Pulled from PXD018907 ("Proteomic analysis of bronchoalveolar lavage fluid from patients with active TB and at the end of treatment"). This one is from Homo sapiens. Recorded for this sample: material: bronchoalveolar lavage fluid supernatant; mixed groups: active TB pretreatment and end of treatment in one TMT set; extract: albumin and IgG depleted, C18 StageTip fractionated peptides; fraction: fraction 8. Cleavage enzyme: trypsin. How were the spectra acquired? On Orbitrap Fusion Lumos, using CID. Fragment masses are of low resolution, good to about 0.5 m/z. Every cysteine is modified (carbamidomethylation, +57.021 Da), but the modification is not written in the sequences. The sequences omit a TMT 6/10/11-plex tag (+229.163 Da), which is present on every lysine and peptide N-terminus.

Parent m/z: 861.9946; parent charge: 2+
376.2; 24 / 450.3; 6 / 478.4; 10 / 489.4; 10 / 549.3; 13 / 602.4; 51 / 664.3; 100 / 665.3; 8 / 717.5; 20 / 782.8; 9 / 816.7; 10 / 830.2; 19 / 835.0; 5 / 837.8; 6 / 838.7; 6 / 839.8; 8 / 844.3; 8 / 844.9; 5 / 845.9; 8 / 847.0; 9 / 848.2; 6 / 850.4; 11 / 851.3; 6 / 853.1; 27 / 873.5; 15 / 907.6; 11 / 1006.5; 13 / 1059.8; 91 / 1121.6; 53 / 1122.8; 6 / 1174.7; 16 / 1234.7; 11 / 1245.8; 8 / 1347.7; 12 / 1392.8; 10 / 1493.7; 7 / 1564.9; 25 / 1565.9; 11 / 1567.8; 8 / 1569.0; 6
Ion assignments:
ion	m/z
y1	376.2
a2	450.3
b2	478.4
y2	489.4
b3	549.3
y3	602.4
b4	664.3
b4 isotope	665.3
y4	717.5
y5	816.7
b5	850.4
b5 isotope	851.3
precursor-H2O²⁺	853.1
y6	873.5
b7	1006.5
y7	1059.8
b8	1121.6
b8 isotope	1122.8
y8	1174.7
b9	1234.7
y9	1245.8
b10	1347.7
y10	1392.8
Possible sequences:
1. TFADWGVDLLK - confident
PTMs: only the fixed ones
Bond coverage: 10 of 10
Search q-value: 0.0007
Protein match: Alpha-galactosidase A (GLA, P06280)
Protein positions: 158-168
Organism: Homo sapiens
Observed mass: 1721.975 Da